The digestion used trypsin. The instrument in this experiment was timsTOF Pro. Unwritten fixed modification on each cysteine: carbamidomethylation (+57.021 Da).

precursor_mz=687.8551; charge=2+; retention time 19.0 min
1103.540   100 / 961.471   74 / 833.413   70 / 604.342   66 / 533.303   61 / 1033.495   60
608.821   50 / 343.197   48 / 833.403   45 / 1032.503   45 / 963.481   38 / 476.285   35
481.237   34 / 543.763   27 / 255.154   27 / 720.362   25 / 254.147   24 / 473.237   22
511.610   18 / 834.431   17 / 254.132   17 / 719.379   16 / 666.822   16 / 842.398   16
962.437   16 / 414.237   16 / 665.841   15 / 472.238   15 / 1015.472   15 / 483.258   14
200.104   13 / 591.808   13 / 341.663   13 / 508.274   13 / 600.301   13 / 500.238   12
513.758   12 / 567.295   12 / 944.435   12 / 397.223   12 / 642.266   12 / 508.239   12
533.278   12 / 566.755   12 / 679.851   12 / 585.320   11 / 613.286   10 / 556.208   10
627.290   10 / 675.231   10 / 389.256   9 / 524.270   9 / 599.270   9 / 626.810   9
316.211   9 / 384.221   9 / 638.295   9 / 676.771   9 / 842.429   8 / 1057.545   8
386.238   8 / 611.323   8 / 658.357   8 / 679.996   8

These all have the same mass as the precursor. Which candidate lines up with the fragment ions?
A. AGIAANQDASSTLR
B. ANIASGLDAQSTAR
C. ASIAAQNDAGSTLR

Answer: C

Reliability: firm
Marked peaks: internal-AQ = 200.10; b3-H2O = 254.15; b4 = 343.20; a5 = 386.24; y3 = 389.26; b5 = 414.24; y9-H2O++ = 472.24; y4 = 476.29; y9++ = 481.24; y10-NH3++ = 508.24; y5 = 533.30; y11-NH3++ = 543.76; y12-NH3++ = 600.30; y6 = 604.34; y12++ = 608.82; y7 = 719.38; y8 = 833.41; b9 = 842.40; y9-NH3 = 944.44; y9 = 961.47; y10-NH3 = 1015.47; y10 = 1032.50; y11 = 1103.54